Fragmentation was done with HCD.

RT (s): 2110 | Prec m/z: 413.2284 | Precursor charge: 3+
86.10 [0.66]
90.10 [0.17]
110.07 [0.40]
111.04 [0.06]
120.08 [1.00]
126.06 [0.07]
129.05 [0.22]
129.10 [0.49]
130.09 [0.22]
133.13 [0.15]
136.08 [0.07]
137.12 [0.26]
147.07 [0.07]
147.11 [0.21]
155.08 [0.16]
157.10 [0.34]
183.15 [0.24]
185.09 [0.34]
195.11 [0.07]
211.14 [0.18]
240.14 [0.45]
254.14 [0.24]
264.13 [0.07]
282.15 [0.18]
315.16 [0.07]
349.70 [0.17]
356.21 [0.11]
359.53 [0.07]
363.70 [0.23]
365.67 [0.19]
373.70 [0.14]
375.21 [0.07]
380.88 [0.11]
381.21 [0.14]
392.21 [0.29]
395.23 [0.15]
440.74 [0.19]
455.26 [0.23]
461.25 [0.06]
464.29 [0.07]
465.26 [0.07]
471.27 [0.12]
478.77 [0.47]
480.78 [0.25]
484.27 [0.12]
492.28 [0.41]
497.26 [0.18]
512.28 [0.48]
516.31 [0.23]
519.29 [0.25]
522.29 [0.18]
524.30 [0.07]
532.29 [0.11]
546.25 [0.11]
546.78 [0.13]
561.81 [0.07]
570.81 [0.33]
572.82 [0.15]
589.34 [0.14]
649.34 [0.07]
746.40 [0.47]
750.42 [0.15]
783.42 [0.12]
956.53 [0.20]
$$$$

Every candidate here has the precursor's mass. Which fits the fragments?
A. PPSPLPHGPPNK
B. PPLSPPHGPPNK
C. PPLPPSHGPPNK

PPSPLPHGPPNK, labeled A.

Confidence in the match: confident
Peak annotations:
imm(L/I) 86.10
imm(H) 110.07
y1-H2O 129.10
y1-NH3 130.09
y1 147.11
internal GP 155.08
internal PS-CO 157.10
internal PL-CO 183.15
internal PS 185.09
b2 195.11
internal PL 211.14
b3-H2O 264.13
b3 282.15
b7^2 363.70
y7^2 373.70
b8^2 392.21
internal PSPL 395.23
b9^2 440.74
y4 455.26
a5 464.29
y9^2 478.77
b5 492.28
y5 512.28
y10^2 522.29
y11-H2O^2 561.81
y11^2 570.81
b6 589.34
y6 649.34
y7 746.40
b8 783.42
y9 956.53